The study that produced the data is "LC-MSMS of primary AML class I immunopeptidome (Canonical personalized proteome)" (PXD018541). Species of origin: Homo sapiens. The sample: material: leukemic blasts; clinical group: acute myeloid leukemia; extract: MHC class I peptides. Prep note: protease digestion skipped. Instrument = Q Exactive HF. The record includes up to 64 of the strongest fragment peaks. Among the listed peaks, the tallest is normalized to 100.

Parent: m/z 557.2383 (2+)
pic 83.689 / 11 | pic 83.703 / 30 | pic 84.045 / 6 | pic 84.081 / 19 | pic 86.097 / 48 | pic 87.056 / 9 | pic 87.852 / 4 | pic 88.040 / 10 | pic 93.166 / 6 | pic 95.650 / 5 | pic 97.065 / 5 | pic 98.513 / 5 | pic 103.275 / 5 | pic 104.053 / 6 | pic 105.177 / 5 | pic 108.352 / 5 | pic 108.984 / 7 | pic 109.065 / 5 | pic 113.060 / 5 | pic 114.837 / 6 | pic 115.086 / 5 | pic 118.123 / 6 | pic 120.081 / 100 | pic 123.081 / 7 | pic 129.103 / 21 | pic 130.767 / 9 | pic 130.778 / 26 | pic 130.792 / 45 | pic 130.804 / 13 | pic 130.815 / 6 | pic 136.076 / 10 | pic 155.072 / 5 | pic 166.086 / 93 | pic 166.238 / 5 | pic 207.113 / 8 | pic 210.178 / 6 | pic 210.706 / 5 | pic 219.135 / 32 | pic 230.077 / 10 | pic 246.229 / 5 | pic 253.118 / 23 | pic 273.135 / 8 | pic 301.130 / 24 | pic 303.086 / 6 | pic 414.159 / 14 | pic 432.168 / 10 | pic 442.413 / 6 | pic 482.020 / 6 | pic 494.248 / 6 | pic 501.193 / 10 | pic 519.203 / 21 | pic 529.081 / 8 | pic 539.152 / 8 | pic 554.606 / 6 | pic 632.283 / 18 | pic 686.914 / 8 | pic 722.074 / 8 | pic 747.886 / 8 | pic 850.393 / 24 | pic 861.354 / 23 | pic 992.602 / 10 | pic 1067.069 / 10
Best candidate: HYMSINDSF
Posterior probability: 0.99
Also possible: nothing close
Error: +2.1 ppm | Share of listed intensity explained: 50% | Bonds covered: 6 of 8 | Protein's organism: Homo sapiens | Order not shown by the fragments: H1-Y2, N6-D7
Assignments:
86.097	Imm-L/I
87.056	Imm-N
88.040	Imm-D
104.053	Imm-M
120.081	Imm-F
136.076	Imm-Y
166.086	y1
230.077	int(ND)
253.118	y2
273.135	a2
301.130	b2
414.159	b3-H2O
432.168	b3
501.193	b4-H2O
519.203	b4
632.283	b5
861.354	b7